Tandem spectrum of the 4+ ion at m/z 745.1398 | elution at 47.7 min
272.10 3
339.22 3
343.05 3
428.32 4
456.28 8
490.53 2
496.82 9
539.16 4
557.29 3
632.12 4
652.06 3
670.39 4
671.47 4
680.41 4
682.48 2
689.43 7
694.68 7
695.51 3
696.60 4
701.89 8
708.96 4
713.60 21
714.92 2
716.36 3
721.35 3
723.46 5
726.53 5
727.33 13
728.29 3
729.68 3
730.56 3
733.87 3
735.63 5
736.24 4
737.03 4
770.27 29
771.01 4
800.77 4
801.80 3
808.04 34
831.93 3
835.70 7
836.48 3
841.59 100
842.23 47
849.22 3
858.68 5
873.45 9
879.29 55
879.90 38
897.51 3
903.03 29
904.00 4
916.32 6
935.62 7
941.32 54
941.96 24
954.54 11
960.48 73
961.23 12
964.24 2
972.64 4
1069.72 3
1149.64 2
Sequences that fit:
1) VGDALTLAVGHLDDLPGALSNLS(fo)DLHAHK	0.50
2) VGDALTLAVGHLDDLPGALS(fo)NLSDLHAHK	0.30
Neutral mass: 2976.530 Da
Annotated peaks under the best match: b3 = 272.10; b4 = 343.05; b5 = 456.28; y14+++ = 496.82; b6 = 557.29; b7 = 670.39; b14++ = 689.43; y20+++ = 713.60; b8-H2O = 723.46; y22+++ = 770.27; y23+++ = 808.04; y24+++ = 841.59; y25+++ = 879.29; b10 = 897.51; y26+++ = 903.03; y27+++ = 941.32; y28-H2O+++ or y28-NH3+++ = 954.54; y28+++ = 960.48; y18++ = 972.64; y20++ = 1069.72; y10 = 1149.64

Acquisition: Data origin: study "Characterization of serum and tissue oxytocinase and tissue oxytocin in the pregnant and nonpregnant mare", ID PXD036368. Species: Equus caballus. Protease for the digest: trypsin. Spectra from Orbitrap Fusion. Low-resolution MS/MS; allow 0.5 m/z on fragment masses.